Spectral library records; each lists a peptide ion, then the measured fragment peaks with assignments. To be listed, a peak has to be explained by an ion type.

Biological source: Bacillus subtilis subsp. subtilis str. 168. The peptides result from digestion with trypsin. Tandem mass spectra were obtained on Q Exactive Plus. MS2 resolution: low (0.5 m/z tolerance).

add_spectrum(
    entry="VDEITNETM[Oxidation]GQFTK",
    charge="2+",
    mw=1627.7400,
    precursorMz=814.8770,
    mz=[248.24, 326.23, 344.09, 395.16, 457.13, 523.00, 558.33, 580.26, 655.22, 727.10, 783.26, 784.18, 828.30, 884.34, 902.50, 957.31, 958.40, 1049.53, 1071.43, 1088.36, 1172.48, 1216.49, 1234.67, 1235.48, 1285.45, 1363.62, 1381.47, 1464.68],
    height=[105, 38, 80, 341, 86, 82, 125, 458, 215, 149, 362, 236, 156, 136, 100, 801, 185, 225, 999, 58, 855, 268, 256, 96, 75, 129, 399, 98],
    label=["y2", "b3-H2O", "b3", "y3", "b4", "y4", "b5", "y5", "b6-NH3", "y6", "b7-H2O", "b7-H2O M+1", "y7", "b8-H2O", "b8", "y8", "y8 M+1", "b9", "y9", "b10-H2O", "y10", "b11-H2O", "b11", "b11 M+1", "y11", "b12-H2O", "b12", "b13-H2O"]
)
Confidence in the match: almost certain, 99%